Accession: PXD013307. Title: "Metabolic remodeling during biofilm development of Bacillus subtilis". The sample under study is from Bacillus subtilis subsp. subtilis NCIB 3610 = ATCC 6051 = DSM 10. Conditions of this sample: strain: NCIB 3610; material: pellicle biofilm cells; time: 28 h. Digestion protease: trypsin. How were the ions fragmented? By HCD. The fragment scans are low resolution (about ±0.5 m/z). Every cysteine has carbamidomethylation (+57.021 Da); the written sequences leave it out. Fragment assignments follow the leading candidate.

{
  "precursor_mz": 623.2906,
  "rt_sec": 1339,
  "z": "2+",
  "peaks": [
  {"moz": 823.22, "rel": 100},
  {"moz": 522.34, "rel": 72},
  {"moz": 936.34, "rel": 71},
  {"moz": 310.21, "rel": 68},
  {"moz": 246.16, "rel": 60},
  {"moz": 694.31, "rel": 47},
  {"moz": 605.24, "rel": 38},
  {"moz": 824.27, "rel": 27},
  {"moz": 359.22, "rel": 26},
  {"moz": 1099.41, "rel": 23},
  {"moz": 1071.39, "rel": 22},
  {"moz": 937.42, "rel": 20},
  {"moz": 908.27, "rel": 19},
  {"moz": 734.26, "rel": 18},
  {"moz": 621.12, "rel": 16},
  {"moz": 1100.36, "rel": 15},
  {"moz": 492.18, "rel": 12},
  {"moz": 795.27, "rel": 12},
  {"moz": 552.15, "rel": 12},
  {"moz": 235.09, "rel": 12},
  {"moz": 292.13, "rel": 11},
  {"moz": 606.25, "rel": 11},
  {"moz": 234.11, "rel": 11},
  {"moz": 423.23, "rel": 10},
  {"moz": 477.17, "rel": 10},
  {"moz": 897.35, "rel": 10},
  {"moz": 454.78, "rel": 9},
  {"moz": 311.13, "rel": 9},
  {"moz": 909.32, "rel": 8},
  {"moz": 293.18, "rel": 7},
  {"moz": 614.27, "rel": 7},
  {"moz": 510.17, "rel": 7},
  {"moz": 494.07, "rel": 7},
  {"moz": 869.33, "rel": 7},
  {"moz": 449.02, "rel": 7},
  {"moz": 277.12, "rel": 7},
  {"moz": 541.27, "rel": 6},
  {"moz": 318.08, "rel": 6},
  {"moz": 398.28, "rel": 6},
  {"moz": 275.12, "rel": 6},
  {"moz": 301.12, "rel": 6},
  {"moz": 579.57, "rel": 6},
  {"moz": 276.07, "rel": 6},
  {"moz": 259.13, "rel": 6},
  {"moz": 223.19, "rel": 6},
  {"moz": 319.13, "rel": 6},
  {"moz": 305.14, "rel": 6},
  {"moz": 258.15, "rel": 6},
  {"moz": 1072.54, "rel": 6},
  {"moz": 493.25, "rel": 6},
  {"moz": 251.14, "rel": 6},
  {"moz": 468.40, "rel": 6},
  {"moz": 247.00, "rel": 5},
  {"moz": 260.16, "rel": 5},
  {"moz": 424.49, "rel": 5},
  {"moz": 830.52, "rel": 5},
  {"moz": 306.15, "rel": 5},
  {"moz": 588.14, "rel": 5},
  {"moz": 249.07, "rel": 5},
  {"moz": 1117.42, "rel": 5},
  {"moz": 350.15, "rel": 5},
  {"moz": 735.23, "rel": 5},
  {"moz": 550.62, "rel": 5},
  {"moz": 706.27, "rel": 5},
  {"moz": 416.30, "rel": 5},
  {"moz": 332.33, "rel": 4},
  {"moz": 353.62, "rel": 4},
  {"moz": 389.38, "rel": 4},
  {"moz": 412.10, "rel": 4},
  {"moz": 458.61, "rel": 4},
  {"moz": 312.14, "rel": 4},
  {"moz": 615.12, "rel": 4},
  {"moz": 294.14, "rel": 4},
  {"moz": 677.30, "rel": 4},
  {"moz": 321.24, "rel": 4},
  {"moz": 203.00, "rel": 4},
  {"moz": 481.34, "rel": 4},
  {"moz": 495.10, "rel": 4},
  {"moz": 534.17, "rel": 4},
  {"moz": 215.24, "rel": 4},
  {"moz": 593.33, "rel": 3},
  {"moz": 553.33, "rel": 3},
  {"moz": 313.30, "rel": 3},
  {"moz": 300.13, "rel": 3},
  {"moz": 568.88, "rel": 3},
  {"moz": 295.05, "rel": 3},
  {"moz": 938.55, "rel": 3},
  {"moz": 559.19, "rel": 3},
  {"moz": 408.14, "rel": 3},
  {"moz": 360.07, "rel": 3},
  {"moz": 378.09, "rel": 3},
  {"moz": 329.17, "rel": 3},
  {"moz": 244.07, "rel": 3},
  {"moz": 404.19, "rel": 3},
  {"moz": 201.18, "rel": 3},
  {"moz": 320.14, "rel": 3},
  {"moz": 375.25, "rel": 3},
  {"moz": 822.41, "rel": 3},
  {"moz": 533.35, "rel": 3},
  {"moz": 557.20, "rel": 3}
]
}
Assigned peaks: 203.00 -> b2 | 292.13 -> y2-H2O | 310.21 -> y2 | 398.28 -> b4-H2O | 423.23 -> y3 | 522.34 -> y8++ | 552.15 -> y4 | 553.33 -> y4 isotope | 677.30 -> b6-NH3 | 694.31 -> b6 | 795.27 -> a7 | 823.22 -> b7 | 824.27 -> b7 isotope | 908.27 -> a8 | 936.34 -> b8 | 937.42 -> b8 isotope | 1071.39 -> a9 | 1099.41 -> b9 | 1100.36 -> b9 isotope
Ranking: {"SDGRYDEIYK": "99%"}
Mods: none
Molecular formula: C54H80N14O20
Matched intensity: 49%
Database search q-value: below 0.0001
Order not shown by the fragments: S1-D2, G3-D6